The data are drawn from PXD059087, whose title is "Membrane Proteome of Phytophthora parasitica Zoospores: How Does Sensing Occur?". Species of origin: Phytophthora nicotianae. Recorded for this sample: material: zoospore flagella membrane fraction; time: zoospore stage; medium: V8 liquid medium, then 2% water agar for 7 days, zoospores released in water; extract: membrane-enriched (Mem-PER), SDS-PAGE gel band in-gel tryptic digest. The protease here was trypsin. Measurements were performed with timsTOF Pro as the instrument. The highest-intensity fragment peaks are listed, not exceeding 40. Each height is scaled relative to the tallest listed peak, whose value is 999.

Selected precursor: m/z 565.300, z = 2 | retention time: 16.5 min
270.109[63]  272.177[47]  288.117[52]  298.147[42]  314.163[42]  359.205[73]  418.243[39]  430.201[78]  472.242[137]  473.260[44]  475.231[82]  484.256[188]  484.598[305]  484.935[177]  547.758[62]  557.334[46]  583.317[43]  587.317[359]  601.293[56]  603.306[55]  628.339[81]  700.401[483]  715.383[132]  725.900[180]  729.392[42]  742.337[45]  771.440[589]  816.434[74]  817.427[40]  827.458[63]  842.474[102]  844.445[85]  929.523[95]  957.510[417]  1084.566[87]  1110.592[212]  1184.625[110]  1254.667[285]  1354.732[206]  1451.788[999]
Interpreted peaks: b3-H2O at 270.109; y2 at 272.177; b3 at 288.117; y3 at 359.205; b5 at 430.201; y5 at 587.317; y6 at 700.401; y7 at 771.440; y8 at 842.474; y9 at 957.510
Likeliest peptide: ATDAAILDSPR 99%
Modified residues: none
Elemental formula: C47H80N14O18
Theoretical neutral mass: 1128.5775 Da
Explained intensity: 36%
Bonds covered: 7 of 10
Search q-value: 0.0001
Precursor neutral mass: 1128.585 Da